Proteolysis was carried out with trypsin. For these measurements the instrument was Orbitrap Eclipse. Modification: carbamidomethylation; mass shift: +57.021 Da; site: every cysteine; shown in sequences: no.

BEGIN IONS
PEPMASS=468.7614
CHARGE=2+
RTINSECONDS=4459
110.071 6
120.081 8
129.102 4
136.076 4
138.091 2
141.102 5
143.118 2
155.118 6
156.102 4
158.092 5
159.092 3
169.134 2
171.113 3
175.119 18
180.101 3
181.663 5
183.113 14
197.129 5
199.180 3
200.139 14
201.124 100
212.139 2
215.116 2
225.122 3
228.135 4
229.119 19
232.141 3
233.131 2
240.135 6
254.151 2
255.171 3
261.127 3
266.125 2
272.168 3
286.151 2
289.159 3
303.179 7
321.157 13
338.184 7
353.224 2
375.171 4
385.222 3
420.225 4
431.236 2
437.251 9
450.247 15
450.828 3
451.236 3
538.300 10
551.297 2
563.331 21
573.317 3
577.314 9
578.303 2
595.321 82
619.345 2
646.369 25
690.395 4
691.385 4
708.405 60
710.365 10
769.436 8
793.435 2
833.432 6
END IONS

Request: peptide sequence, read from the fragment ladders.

Precursor at m/z 468.7614 and 2+, hence neutral mass 935.508 Da.

The y ions, taken from the C-terminus, build up from water plus a proton (19.018):
y1 175.119: +156.101 = R
y2 338.184: +163.065 = Y
y3 437.251: +99.067 = V
y4 538.300: +101.049 = T
y5 595.321: +57.021 = G
y6 708.405: +113.084 = L/I
Beyond the last y ion, up to the whole peptide (MH+): 228.11 = a gap that may be D + L/I, or E + V, or M + P (this step gives no order)

The steps fix [228.11 Da]LGTVYR, where a mass stands for residues that they leave open. Any L could be I.

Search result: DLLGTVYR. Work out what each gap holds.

DL weighs 228.111, for the gap of 228.11.
Its calculated mass is 935.508 Da, and the precursor gives 935.508.

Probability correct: 0.99
Ion assignments: 136.076 = Y immonium, 143.118 = int LG-28, 158.092 = y1-17, 171.113 = int LG, 175.119 = y1, 201.124 = a2, 229.119 = b2, 289.159 = y5-18^2+, 321.157 = y2-17, 338.184 = y2, 420.225 = y3-17, 437.251 = y3, 538.300 = y4, 577.314 = y5-18, 595.321 = y5, 690.395 = y6-18, 691.385 = y6-17, 708.405 = y6